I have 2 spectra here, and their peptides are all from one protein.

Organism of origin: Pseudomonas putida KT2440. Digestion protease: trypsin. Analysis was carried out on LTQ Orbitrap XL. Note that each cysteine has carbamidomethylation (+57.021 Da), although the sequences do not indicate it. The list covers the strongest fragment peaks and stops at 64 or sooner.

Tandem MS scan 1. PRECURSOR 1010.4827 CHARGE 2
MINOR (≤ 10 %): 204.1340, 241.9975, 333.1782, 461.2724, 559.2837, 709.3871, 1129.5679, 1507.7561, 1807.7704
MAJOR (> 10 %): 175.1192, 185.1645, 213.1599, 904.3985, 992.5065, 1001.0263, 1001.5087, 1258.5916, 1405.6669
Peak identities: a2 at 185.1645, y2 at 204.1340, b2 at 213.1599, y3 at 333.1782, y4 at 461.2724, y6 at 709.3871, y15^2+ at 904.3985, y9 at 1129.5679, y10 at 1258.5916, y11 at 1405.6669
Top hit: LVEDGTFEEQYTFKEGK
Confidence: 99%

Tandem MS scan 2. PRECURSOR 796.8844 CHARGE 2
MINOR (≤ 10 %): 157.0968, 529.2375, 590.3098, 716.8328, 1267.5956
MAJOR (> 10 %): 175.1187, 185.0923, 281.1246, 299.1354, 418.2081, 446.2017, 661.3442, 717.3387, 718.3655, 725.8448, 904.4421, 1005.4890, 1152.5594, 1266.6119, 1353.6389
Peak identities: internal PS-CO at 157.0968, y1 at 175.1187, internal PS at 185.0923, internal PSN-H2O at 281.1246, internal PSN at 299.1354, internal PSNF at 446.2017, y5 at 590.3098, y6 at 661.3442, y13-H2O^2+ at 716.8328, y13-NH3^2+ at 717.3387, y7 at 718.3655, y13^2+ at 725.8448, y8 at 904.4421, y9 at 1005.4890, y10 at 1152.5594, y11 at 1266.6119, y12 at 1353.6389
Top hit: AAPSNFTWGANMAVR
Confidence: 99%

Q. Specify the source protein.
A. Uncharacterized protein (PP_5467, A0A140FW16).

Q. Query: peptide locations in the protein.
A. AAPSNFTWGANMAVR (188-202), LVEDGTFEEQYTFKEGK (369-385).

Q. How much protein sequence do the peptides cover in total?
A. The coverage comes to 32 of 402 residues, or 8%.